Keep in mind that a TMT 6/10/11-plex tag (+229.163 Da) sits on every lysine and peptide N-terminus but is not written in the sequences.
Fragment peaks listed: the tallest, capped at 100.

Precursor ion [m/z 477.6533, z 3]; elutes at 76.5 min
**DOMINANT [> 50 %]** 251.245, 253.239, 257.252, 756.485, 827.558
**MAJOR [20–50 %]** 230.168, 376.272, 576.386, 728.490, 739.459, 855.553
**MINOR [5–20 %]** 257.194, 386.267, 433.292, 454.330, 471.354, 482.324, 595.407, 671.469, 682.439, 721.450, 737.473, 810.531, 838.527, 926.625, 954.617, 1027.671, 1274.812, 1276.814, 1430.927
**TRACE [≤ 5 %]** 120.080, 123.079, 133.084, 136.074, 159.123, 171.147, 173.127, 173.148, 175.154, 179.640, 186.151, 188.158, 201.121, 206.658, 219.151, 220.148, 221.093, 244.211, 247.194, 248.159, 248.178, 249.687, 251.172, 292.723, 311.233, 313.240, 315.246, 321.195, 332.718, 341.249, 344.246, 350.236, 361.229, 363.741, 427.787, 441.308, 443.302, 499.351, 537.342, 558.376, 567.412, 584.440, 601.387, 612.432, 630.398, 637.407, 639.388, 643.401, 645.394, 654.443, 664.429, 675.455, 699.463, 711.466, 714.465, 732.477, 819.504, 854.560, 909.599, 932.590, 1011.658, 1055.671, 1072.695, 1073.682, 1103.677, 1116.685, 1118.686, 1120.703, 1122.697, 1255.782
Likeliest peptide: RILSGVVTK
Posterior probability: 99%
Other possibilities: -
Formula: C59[13C]8H121N15[15N]2O16
Theoretical neutral mass: 1429.9386 Da
Precursor error: -0.4 ppm
Intensity explained: 49%
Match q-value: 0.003
Species: Homo sapiens
Measured neutral mass: 1429.938 Da
Termini: one end was not made by the enzyme
Labelled peaks: {"230.168": "cleaved tag", "350.236": "b4 2+", "376.272": "y1", "386.267": "b1", "471.354": "a2", "482.324": "b2-NH3", "499.351": "b2", "558.376": "y3-H2O", "576.386": "y3", "584.440": "a3", "595.407": "b3-NH3", "612.432": "b3", "671.469": "a4", "675.455": "y4", "682.439": "b4-NH3", "699.463": "b4", "714.465": "y5-H2O", "728.490": "a5", "732.477": "y5", "739.459": "b5-NH3", "756.485": "b5", "819.504": "y6", "827.558": "a6", "838.527": "b6-NH3", "855.553": "b6", "926.625": "a7", "932.590": "y7", "954.617": "b7", "1027.671": "y8-H2O", "1055.671": "b8", "1430.927": "precursor"}

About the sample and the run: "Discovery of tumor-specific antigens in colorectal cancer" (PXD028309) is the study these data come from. The biological material was derived from Homo sapiens. The sample: material: cells; strain: RKO; clinical group: colorectal carcinoma; extract: MHC class I immunoprecipitation (W6/32); tmt channels: four technical replicates of one cell line (126-129). Digestion of the proteins employed trypsin. The instrument in this experiment was Orbitrap Exploris 480.